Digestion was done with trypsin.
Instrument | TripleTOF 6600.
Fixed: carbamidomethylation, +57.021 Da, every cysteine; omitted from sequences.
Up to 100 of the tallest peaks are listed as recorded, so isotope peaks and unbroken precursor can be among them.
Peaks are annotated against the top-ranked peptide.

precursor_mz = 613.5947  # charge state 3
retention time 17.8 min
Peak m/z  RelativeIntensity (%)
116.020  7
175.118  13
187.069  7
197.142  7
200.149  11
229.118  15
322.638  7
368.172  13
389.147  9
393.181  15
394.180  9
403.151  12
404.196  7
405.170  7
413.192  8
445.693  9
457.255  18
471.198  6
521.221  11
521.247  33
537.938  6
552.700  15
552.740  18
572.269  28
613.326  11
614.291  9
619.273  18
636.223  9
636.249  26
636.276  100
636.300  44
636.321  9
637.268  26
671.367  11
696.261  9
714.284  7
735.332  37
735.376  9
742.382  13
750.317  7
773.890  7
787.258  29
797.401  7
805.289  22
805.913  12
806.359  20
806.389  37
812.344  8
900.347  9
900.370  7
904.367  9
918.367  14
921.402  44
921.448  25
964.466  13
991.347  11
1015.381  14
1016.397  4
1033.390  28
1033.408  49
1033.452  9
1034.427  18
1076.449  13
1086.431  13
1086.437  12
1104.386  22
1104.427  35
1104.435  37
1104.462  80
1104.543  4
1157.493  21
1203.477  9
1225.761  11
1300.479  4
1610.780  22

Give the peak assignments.
175.118 is y1+ +R, 521.247 is y4+ +QAM(ox), 636.276 is y5+ +D, 735.332 is y6+ +V, 368.172 is y6++, 806.389 is y7+ +A, 921.402 is y8+ +D, 805.289 is b6+, 403.151 is b6++, 918.367 is b7+ +L, 1033.408 is b8+ +D, 1104.435 is b9+ +A, 742.382 is y7-CH4SO+, 904.367 is y8-NH3+, 900.370 is b7-H2O+, 1015.381 is b8-H2O+, 1016.397 is b8-NH3+, 1086.431 is b9-H2O+, 750.317 is b13-H2O++, 389.147 is internal-CLD

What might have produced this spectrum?
EYHQSCLDAVDQAM(ox)R
How sure: 99%